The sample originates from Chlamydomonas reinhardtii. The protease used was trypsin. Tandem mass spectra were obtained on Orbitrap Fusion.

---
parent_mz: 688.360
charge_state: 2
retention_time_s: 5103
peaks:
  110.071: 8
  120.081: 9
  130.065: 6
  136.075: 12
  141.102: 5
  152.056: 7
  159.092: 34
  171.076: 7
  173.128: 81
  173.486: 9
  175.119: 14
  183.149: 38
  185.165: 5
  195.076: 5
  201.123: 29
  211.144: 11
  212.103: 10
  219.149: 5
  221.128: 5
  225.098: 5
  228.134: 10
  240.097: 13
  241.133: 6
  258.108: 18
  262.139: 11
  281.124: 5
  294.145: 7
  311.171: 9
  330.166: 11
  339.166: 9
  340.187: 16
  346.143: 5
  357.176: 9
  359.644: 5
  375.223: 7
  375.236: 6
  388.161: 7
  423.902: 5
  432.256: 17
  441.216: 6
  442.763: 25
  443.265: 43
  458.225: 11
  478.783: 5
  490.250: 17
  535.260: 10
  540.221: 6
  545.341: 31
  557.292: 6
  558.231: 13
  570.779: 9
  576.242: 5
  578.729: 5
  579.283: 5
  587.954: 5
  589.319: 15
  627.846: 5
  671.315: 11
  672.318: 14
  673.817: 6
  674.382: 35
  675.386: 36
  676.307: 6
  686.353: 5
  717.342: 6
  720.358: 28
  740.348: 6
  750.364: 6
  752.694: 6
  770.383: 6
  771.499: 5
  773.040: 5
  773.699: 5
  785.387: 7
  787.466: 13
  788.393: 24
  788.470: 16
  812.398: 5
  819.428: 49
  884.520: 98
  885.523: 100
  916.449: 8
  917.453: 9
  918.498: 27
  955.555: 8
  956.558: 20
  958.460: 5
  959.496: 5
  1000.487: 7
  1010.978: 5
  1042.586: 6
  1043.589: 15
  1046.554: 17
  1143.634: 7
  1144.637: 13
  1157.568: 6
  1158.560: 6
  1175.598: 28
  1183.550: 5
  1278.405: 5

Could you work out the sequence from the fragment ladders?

Taking the precursor at m/z 688.360 with its charge of 2+, we get a neutral mass of 1374.705 Da.

Start at 19.018 (water plus a proton) and follow the y series from the C-terminus:
y2 262.139: +243.121 = tentatively D + K, or R + S, order unknown
y3 375.223: +113.084 = L/I
y4 490.250: +115.027 = D
y5 589.319: +99.069 = V
y6 720.358: +131.039 = M
y7 819.428: +99.070 = V
y8 918.498: +99.070 = V
y9 1046.554: +128.056 = Q
y10 1175.598: +129.044 = E
The last y ion falls 200.11 short of MH+, which corresponds to tentatively L/I + S, or T + V, order unknown

With a proton (1.007) as the starting point, the b ladder from the N-terminus reads:
b2 201.123: +200.116 = tentatively L/I + S, or T + V, order unknown
b3 330.166: +129.043 = E
b4 458.225: +128.059 = Q
b5 557.292: +99.067 = V

The steps fix {200.116}EQVVMVDL{243.121}, where a mass stands for residues that they leave open. Mass does not tell L from I, so L stands for either.

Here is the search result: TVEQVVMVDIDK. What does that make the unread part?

TV accounts for the 200.116 gap (calc. 200.116).
DK accounts for the 243.121 gap (calc. 243.122).
Calculated mass 1374.706 Da; observed 1374.705 Da.

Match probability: 0.99
Peak labels: a2 at 173.128 | b2 at 201.123 | y2 at 262.139 | b3 at 330.166 | internal VEQ-H2O at 339.166 | internal MVD at 346.143 | internal VEQ at 357.176 | y3 at 375.223 | b4 at 458.225 | y4 at 490.250 | b5 at 557.292 | y5 at 589.319 | y6 at 720.358 | y7 at 819.428 | y8 at 918.498 | y9 at 1046.554 | y10 at 1175.598